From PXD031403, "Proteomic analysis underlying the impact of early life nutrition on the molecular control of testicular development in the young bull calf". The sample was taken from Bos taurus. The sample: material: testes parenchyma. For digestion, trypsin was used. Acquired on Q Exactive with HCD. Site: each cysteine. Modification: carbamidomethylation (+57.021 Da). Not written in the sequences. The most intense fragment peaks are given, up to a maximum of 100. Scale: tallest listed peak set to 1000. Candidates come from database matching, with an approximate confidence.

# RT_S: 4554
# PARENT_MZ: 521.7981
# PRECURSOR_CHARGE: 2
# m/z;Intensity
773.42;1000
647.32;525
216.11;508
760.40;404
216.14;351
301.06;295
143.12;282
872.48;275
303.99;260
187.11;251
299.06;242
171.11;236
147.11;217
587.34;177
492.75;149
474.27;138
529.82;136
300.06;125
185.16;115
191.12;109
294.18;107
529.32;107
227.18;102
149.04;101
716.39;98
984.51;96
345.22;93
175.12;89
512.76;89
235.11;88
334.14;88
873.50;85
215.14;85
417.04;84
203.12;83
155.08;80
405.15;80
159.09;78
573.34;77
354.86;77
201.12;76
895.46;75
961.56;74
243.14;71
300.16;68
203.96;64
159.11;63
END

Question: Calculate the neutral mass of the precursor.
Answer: 1041.582 Da, found by subtracting 1.00728 from the m/z and multiplying the difference by 2.

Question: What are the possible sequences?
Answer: GLVGELEGLR
Reliability: 0.99
Runners-up: none in contention

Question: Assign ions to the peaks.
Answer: 143.12 [a2], 171.11 [b2], 175.12 [y1], 294.18 [y5++], 345.22 [y3], 474.27 [y4], 587.34 [y5], 716.39 [y6], 773.42 [y7], 872.48 [y8]

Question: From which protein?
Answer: Pericentrin (PCNT, E1BKZ0), residues 1222 to 1231.

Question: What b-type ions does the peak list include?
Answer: b2.

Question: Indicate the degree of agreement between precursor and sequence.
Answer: Theoretical m/z 521.7982; mass error -0.2 ppm.